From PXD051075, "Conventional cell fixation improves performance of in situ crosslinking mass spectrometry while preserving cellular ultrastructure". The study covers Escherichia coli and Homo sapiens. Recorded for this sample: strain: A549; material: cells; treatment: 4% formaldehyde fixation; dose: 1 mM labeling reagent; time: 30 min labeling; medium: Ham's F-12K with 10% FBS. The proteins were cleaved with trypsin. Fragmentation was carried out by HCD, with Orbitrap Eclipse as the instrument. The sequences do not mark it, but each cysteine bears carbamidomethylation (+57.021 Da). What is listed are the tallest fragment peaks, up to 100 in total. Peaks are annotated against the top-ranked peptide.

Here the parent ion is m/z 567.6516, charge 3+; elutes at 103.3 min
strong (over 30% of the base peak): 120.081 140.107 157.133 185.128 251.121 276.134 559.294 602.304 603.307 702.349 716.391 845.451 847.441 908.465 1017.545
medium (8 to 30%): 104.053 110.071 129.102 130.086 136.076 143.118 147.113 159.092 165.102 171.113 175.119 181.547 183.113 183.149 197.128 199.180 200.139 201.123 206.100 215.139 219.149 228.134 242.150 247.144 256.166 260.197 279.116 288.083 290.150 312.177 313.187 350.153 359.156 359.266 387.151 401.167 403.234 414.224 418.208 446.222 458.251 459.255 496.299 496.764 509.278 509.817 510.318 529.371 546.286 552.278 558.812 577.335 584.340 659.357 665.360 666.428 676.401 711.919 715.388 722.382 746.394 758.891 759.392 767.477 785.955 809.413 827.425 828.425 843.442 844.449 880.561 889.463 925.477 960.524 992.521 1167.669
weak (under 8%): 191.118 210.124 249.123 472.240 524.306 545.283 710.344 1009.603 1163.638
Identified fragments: 147.113 [y1+ +K], 260.197 [y2+ +I], 359.266 [y3+ +V], 529.371 [y5+ +AV], 666.428 [y6+ +H], 767.477 [y7+ +T], 880.561 [y8+ +I], 1009.603 [y9+ +E], 1167.669 [y11+ +GT], 584.340 [y11++], 676.401 [y12++ +K[+56.0262]], 711.919 [y13++ +A], 279.116 [b2+ +MF], 350.153 [b3+ +A], 129.102 [y1-H2O+], 130.086 [y1-NH3+], 496.299 [y9-H2O++], 251.121 [a2+], 313.187 [internal-AK[+56.0262]G], 403.234 [internal-FAK[+56.0262]], 472.240 [internal-K[+56.0262]GTE], 104.053 [immonium M], 110.071 [immonium H], 120.081 [immonium F]
Sequence: MFAK[+56.0262]GTEITHAVVIK, 90%
Monoisotopic mass: 1699.9331 Da | Precursor mass error: -0.1 ppm | Cleavages seen: 11 of 14 | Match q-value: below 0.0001